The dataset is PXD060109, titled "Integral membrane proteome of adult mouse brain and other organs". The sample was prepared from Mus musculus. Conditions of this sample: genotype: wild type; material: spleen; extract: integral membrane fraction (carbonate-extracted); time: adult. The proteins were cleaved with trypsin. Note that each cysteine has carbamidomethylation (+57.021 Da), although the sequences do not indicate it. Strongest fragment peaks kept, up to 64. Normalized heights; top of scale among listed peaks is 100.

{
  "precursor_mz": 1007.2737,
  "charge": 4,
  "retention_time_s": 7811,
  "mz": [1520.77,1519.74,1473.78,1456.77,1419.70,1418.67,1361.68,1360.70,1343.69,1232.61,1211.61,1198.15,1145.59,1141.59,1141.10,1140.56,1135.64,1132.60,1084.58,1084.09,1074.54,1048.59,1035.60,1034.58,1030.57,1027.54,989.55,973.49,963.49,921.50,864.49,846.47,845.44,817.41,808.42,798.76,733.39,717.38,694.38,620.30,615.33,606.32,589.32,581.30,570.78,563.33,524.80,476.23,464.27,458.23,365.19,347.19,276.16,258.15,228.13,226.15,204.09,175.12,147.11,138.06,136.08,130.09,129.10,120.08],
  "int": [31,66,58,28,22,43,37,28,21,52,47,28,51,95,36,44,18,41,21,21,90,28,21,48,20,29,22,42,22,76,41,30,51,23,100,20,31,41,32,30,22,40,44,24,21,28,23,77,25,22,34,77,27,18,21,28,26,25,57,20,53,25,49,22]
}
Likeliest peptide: QVHVVSTLTTYMIPKPEEINLLTGESATQQQIEAEK
Certainty: 99%
Other candidates: none close
PTMs: none; Calculated monoisotopic mass: 4025.0667 Da; Bond coverage: 26 of 35; From protein: Lipid scramblase CLPTM1L (Clptm1l, Q8BXA5); Residues: 123-158; Species: Mus musculus; Measured neutral mass: 4025.066 Da
Labelled peaks:
129.10 y1-H2O
130.09 y1-NH3
136.08 Imm-Y
147.11 y1
226.15 internal PK
228.13 b2
258.15 y2-H2O
276.16 y2
347.19 y3
365.19 b3
458.23 y4-H2O
464.27 b4
476.23 y4
524.80 b10-H2O 2+
563.33 b5
589.32 y5
606.32 b11-H2O 2+
615.33 b11 2+
694.38 internal PKPEEI
717.38 y6
733.39 b7-H2O
798.76 b21 3+
845.44 y7
846.47 b8-H2O
864.49 b8
973.49 y8
1027.54 b18 2+
1048.59 b10-H2O
1074.54 y9
1084.09 b19 2+
1132.60 b20-NH3 2+
1141.10 b20 2+
1145.59 y10
1232.61 y11
1343.69 b12-NH3
1360.70 b12
1361.68 y12
1418.67 y13
1456.77 b13-NH3
1473.78 b13
1519.74 y14